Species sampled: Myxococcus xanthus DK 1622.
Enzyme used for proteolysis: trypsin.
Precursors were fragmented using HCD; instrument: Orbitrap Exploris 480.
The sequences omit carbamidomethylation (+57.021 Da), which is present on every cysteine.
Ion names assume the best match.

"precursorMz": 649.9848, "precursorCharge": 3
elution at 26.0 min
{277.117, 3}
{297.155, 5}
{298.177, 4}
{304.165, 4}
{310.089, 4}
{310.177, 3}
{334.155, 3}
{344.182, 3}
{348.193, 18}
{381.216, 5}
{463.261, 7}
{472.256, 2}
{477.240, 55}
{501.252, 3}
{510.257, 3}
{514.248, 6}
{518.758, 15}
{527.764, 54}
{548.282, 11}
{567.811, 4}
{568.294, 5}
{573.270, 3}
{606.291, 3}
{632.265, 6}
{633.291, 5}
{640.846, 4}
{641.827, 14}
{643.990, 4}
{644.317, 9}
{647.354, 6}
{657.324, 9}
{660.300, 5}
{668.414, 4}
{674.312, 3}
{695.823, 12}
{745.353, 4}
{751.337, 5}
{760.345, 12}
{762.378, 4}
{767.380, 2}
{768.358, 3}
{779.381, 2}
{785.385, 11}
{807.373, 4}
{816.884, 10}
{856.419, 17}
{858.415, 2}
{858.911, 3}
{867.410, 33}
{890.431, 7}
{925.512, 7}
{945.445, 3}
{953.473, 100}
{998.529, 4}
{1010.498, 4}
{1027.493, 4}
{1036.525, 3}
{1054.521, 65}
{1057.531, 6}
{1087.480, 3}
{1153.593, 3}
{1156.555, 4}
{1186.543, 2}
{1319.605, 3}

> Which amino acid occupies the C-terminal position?
Residue: arginine (R).

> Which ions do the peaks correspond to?
298.177 = b3-H2O+, 304.165 = y2+, 344.182 = int TLE, 514.248 = y8++, 548.282 = y4+, 643.990 = parent-H2O+++, 644.317 = parent-NH3+++, 647.354 = y5+, 660.300 = y10++, 695.823 = y11++, 745.353 = y6-NH3+, 751.337 = y12-H2O++, 760.345 = y12++, 762.378 = y6+, 816.884 = y13++, 858.415 = y14-H2O++, 858.911 = y14-NH3++, 867.410 = y14++, 890.431 = y7+, 1027.493 = y8+, 1156.555 = y9+, 1319.605 = y10+

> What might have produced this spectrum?
- TLTLEAYEHQDVPFER (prob. 0.99)

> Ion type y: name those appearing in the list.
y2, y4, y5, y6, y7, y8, y9, y10, y11, y12, y13 and y14.